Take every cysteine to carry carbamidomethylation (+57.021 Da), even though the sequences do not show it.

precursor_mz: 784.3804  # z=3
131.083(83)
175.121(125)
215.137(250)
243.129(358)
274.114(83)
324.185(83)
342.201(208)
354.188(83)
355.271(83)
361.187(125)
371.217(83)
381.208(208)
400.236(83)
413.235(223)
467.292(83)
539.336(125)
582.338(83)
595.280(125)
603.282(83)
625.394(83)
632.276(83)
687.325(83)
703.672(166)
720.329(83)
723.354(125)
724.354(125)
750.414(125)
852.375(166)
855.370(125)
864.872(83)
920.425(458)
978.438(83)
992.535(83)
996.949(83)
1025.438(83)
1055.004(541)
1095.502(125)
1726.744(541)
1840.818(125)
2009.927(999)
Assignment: ELVGLICQNTKENEQAYGER
Estimated confidence: strong
Competing matches: nothing close
Formula: C98H159N29O36S | Theoretical neutral mass: 2350.1223 Da | Precursor error: -1.3 ppm | Intensity explained: 69% | Bonds covered: 9 of 19 | Measured neutral mass: 2350.119 Da | Order not shown by the fragments: E1-L2, G4-L5, C7-N13, A16-Y17, G18-E19
Fragment assignments: 175.12 is y1; 361.19 is y3; 595.28 is y5; 723.35 is y6; 852.38 is y7; 1726.74 is y14; 920.43 is y15++; 2009.93 is y17; 1055.00 is y18++; 703.67 is y18+++; 243.13 is b2; 342.20 is b3; 625.39 is b6; 603.28 is y10-H2O++; 855.37 is y14-NH3++; 996.95 is y17-NH3++; 381.21 is b4-H2O; 215.14 is a2

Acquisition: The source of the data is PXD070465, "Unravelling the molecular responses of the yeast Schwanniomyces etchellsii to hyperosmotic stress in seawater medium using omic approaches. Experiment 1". Experimental condition: organism: Schwanniomyces etchellsii; strain: CECT 11406; material: yeast cells. The peptides come from proteins digested with trypsin. Source instrument: TripleTOF 6600+.